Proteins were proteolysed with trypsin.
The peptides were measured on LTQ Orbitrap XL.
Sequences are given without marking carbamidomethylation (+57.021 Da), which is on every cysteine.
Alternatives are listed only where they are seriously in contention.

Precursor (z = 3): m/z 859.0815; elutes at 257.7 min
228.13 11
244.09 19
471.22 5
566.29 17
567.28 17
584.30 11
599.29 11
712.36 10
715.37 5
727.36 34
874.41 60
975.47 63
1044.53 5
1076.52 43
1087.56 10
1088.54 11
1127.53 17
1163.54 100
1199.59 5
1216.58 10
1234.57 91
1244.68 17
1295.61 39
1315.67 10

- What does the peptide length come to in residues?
  It contains 22 residues.

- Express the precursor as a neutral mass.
  Computed: 2574.223 Da. Method: (m/z − 1.00728) × 3.

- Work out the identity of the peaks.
  y(9) = 1163.54, y(10) = 1234.57, y(7) = 975.47, y(6) = 874.41, y(8) = 1076.52, y(5) = 727.36, b(2) = 244.09, b(5)-NH3 = 567.28, b(10) = 1127.53, b(5)-H2O = 566.29, y(4) = 599.29, internal-NL = 228.13, b(5) = 584.30, b(6) = 712.36, y(10)-H2O = 1216.58, b(4) = 471.22

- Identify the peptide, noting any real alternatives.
  ENLNIQAESQTLASTTFQNYFR
Confidence in the match: 0.99

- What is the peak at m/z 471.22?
  m/z 471.22 represents b(4), namely the first 4 residues (ENLN), charge 1+.